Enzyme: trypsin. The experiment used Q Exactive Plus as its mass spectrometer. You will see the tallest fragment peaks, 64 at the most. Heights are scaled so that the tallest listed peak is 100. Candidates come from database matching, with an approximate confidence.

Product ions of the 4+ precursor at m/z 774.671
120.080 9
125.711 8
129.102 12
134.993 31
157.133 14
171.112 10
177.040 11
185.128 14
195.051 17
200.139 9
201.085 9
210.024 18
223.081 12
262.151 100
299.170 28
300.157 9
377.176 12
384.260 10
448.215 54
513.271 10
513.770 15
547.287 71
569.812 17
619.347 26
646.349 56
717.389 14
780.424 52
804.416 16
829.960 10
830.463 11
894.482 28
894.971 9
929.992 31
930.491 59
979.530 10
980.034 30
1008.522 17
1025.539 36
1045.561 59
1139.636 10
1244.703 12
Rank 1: ALNLQDK(carb)QAIVAEVSEVAKGALSAVVADSR, 0.65
Observed mass: 3094.655 Da
Annotation:
ion	m/z
a2	157.133
internal VA	171.112
b2	185.128
internal AK	200.139
internal AE	201.085
y2	262.151
b3	299.170
internal VAE	300.157
y3	377.176
y4	448.215
b9(2+)	513.271
y5	547.287
b10(2+)	569.812
b11(2+)	619.347
y6	646.349
y7	717.389
y16(2+)	780.424
y8	804.416
y17(2+)	829.960
y17(2+) isotope	830.463
y18(2+)	894.482
y19(2+)	929.992
y19(2+) isotope	930.491
y20(2+)	979.530
b9-17	1008.522
b9	1025.539
y11	1045.561
y13	1244.703